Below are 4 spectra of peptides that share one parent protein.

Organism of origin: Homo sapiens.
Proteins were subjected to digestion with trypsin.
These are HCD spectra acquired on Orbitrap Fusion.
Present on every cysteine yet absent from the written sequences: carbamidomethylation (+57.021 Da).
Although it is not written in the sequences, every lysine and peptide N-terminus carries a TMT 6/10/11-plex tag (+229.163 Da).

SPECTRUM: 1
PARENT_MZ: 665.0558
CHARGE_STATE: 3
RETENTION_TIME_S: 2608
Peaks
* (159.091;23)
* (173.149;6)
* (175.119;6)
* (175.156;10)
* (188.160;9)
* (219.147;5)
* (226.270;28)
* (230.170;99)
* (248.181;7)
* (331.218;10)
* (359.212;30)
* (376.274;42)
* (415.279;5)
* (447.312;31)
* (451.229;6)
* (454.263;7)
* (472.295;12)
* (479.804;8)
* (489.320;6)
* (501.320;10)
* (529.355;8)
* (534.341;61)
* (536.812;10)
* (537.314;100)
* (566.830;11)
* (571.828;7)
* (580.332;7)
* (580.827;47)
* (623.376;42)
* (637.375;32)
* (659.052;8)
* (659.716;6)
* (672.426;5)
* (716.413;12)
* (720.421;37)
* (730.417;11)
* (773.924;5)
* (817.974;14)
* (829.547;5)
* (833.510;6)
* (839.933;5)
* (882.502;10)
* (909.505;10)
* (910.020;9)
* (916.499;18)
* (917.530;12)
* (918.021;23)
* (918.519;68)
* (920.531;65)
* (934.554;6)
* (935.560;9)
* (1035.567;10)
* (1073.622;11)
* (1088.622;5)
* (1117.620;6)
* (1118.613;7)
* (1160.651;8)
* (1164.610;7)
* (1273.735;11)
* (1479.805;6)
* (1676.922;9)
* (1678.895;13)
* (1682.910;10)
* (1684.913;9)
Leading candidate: ELKEDSLWSAK - near certain, 99%
Annotation: 376.274 y1, 447.312 y2, 534.341 y3, 720.421 y4, 833.510 y5, 920.531 y6, 1035.567 y7, 1164.610 y8, 817.974 y10^2+, 359.212 b1, 472.295 b2, 829.547 b3, 415.279 b3^2+, 479.804 b4^2+, 1073.622 b5, 537.314 b5^2+, 1160.651 b6, 580.827 b6^2+, 1273.735 b7, 637.375 b7^2+, 730.417 b8^2+, 773.924 b9^2+, 571.828 b6-H2O^2+, 331.218 a1, 659.052 precursor-H2O^3+, 159.091 Imm-W, 230.170 cleaved tag

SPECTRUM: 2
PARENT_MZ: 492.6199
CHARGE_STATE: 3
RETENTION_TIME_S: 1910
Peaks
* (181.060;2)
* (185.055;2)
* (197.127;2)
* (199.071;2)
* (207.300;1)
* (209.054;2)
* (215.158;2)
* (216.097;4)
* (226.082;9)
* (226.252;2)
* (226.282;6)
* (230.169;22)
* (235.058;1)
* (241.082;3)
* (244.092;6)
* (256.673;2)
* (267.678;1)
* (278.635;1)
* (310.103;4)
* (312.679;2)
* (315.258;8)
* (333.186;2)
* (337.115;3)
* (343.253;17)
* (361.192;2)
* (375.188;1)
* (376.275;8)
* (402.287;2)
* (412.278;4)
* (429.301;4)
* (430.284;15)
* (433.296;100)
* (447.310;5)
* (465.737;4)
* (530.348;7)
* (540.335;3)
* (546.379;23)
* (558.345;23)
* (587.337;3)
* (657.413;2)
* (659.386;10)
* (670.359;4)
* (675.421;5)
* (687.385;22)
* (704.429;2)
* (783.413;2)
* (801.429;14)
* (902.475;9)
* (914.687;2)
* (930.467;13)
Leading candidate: ISQENEIGK - near certain, 99%
Annotation: 376.275 y1, 433.296 y2, 546.379 y3, 675.421 y4, 343.253 b1, 430.284 b2, 558.345 b3, 687.385 b4, 801.429 b5, 930.467 b6, 657.413 y4-H2O, 412.278 b2-H2O, 540.335 b3-H2O, 670.359 b4-NH3, 783.413 b5-H2O, 315.258 a1, 402.287 a2, 530.348 a3, 659.386 a4, 902.475 a6, 216.097 internal SQ, 226.082 internal EN-H2O, 244.092 internal EN, 230.169 cleaved tag

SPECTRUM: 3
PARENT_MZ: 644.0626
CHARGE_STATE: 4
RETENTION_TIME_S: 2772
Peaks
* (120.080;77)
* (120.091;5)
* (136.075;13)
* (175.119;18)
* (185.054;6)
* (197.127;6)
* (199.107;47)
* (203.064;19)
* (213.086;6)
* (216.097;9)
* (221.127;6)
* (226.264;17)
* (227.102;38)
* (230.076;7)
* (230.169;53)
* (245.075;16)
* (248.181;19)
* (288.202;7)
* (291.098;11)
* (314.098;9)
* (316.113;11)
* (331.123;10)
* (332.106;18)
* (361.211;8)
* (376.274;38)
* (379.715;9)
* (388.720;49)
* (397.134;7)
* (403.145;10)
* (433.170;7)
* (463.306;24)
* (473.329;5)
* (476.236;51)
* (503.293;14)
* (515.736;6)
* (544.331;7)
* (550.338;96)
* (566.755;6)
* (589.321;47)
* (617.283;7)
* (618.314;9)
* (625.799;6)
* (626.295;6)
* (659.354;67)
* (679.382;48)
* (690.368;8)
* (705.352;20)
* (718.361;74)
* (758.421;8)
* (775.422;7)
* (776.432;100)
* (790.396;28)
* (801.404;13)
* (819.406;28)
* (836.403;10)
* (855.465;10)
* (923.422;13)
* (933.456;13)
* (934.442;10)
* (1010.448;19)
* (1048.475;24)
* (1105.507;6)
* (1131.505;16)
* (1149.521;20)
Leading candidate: MDIETNDTFSDEAVPESSK - near certain, 99%
Annotation: 376.274 y1, 463.306 y2, 550.338 y3, 679.382 y4, 776.432 y5, 388.720 y5^2+, 361.211 b1, 476.236 b2, 589.321 b3, 718.361 b4, 819.406 b5, 933.456 b6, 1048.475 b7, 1149.521 b8, 758.421 y5-H2O, 379.715 y5-H2O^2+, 801.404 b5-H2O, 1131.505 b8-H2O, 690.368 a4, 185.054 internal SD-H2O, 197.127 internal VP, 199.107 internal PE-CO, 203.064 internal SD, 216.097 internal TN, 227.102 internal PE, 230.076 internal ND, 245.075 internal DE, 314.098 internal SDE-H2O, 316.113 internal DEA, 331.123 internal TND, 332.106 internal SDE, 403.145 internal SDEA, 120.080 Imm-F, 230.169 cleaved tag

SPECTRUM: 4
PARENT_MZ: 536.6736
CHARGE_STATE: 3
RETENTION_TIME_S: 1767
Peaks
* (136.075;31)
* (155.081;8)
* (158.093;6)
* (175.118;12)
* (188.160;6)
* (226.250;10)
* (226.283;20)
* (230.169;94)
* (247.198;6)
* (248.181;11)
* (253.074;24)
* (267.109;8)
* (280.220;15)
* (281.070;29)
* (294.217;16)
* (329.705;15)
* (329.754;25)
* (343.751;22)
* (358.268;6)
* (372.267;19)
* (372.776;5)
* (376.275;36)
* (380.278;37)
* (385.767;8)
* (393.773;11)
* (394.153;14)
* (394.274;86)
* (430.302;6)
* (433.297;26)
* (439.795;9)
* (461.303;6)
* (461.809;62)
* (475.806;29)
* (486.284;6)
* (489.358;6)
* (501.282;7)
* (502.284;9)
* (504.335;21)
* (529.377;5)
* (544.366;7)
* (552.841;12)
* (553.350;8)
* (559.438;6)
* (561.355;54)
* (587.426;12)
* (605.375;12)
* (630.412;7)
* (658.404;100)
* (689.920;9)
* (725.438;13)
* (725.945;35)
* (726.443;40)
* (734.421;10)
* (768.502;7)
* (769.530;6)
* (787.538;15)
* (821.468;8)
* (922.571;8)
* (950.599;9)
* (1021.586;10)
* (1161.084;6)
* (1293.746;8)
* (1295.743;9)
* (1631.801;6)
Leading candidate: KVTYPGAGK - near certain, 99%
Annotation: 376.275 y1, 433.297 y2, 504.335 y3, 561.355 y4, 658.404 y5, 329.705 y5^2+, 821.468 y6, 1021.586 y8, 587.426 b1, 294.217 b1^2+, 343.751 b2^2+, 787.538 b3, 394.274 b3^2+, 950.599 b4, 475.806 b4^2+, 552.841 b6^2+, 502.284 y8-H2O^2+, 769.530 b3-H2O, 559.438 a1, 155.081 internal PG, 136.075 Imm-Y, 230.169 cleaved tag

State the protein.
Nibrin (NBN, O60934).

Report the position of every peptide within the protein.
MDIETNDTFSDEAVPESSK (595-613), ISQENEIGK (614-622), ELKEDSLWSAK (625-635), KVTYPGAGK (690-698).

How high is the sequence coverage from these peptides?
Coverage = 48/754 residues = 6%.